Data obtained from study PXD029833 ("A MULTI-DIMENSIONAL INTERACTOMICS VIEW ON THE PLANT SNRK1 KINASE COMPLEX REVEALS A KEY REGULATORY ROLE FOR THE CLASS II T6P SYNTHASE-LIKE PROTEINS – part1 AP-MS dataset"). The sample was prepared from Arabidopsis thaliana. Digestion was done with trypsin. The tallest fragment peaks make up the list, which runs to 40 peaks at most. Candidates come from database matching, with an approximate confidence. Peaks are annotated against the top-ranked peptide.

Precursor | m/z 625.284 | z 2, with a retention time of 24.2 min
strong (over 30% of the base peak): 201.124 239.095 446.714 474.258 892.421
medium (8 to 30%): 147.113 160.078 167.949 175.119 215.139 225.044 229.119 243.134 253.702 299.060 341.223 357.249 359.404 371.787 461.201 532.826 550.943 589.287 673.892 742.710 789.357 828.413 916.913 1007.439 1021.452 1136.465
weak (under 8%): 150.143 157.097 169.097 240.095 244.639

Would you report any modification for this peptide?
Yes: dioxidation on W3.

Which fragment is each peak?
y1 +K 147.113, y4 +PTE 474.258, y5 +D 589.287, y7 +AE 789.357, y8 +W[+31.9898] 1007.439, y9 +E 1136.465, b2 +IE 243.134, b3 +W[+31.9898] 461.201, a2 215.139

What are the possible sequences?
IEW[+31.9898]AEDPTEK
Certainty: 90%
Could also be: none close